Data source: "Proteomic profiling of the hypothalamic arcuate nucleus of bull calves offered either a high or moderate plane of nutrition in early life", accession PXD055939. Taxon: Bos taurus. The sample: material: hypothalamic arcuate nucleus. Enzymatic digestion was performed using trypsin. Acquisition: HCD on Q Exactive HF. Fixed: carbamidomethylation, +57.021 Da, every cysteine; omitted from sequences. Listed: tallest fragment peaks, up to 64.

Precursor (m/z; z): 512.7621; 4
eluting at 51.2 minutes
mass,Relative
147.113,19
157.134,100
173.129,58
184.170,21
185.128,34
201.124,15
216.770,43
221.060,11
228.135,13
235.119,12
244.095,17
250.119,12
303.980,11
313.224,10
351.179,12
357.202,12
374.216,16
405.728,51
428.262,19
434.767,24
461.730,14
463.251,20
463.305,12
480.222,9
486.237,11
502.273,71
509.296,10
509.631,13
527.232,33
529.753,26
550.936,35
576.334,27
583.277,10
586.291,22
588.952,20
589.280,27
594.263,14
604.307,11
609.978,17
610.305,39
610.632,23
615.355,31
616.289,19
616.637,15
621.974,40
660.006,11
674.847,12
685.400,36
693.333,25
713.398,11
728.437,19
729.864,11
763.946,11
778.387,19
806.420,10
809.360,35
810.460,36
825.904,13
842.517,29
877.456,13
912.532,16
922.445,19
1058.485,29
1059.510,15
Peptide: none found